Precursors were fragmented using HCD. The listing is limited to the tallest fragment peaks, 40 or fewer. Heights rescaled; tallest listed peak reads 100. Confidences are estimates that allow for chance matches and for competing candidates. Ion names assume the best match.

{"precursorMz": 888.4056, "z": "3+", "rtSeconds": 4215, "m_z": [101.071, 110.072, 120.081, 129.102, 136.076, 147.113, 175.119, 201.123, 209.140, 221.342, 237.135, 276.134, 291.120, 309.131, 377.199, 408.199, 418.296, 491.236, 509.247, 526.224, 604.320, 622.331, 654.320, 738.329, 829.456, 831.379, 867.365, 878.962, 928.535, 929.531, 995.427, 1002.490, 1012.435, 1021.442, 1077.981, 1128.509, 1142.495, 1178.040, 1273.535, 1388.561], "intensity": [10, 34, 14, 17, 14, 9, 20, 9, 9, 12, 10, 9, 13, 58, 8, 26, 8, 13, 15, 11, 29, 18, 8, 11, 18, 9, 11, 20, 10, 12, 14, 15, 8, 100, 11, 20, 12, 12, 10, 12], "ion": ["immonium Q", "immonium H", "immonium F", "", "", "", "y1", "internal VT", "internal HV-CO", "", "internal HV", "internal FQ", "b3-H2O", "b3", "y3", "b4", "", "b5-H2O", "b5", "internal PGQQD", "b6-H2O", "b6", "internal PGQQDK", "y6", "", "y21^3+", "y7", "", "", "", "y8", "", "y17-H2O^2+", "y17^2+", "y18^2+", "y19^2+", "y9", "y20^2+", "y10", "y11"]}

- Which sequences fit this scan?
  * NGHVTIPGQQDKDMFQETMEAMR 0.99